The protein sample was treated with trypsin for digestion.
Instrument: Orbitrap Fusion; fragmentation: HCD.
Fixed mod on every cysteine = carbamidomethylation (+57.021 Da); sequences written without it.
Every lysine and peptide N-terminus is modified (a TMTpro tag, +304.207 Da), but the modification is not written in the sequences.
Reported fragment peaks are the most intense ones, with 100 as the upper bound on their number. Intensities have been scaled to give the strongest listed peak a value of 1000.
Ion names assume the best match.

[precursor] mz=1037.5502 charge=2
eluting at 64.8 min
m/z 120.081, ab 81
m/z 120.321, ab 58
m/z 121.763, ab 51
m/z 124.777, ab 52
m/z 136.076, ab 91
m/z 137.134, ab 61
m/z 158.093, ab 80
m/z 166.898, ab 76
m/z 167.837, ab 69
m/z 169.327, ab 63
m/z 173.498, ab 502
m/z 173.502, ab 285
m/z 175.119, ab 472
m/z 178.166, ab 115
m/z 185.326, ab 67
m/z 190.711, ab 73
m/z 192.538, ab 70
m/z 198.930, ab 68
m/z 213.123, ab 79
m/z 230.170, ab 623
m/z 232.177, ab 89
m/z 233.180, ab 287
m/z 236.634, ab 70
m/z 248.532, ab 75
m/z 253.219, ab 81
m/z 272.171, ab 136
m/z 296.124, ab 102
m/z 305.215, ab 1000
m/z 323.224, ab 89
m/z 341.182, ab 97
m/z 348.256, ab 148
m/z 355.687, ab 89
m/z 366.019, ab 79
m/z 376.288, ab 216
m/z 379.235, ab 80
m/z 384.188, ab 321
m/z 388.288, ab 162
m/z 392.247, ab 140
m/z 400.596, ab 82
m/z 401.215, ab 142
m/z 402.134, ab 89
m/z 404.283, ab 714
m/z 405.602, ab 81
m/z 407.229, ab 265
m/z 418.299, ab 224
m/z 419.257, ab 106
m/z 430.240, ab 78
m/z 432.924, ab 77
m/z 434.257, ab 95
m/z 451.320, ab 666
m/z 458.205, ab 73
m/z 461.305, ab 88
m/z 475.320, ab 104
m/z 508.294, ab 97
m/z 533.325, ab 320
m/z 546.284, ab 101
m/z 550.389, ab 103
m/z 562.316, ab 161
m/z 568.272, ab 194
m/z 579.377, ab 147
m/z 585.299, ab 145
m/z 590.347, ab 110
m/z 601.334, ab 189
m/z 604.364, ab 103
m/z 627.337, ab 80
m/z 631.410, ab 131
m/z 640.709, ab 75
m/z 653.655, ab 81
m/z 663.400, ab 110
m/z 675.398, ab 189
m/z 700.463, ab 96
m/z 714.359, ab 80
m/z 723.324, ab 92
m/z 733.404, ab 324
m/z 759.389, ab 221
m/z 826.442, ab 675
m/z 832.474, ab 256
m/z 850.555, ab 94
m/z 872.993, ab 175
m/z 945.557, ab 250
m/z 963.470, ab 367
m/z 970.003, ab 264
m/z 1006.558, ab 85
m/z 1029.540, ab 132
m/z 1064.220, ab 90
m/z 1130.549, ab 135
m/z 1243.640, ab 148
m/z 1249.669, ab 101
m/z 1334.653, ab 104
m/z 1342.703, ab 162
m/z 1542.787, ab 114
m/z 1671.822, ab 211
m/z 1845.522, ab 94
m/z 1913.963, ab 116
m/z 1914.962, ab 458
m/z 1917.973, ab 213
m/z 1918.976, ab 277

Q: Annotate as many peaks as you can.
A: 175.119 is y1, 401.215 is y3, 585.299 is y5, 826.442 is y7, 404.283 is b1, 533.325 is b2, 604.364 is b3, 733.404 is b4, 832.474 is b5, 945.557 is b6, 158.093 is y1-NH3, 384.188 is y3-NH3, 568.272 is y5-NH3, 376.288 is a1, 305.215 is tag ion

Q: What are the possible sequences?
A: VEAEVLSTDIQPSPER [confident]

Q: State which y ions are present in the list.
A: y1, y3, y5 and y7.

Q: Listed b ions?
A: b1, b2, b3, b4, b5 and b6.

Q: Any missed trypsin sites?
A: It has none.

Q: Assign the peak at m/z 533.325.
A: m/z: 533.325 | Ion: b2 | Description: the first 2 residues (VE), charge 1+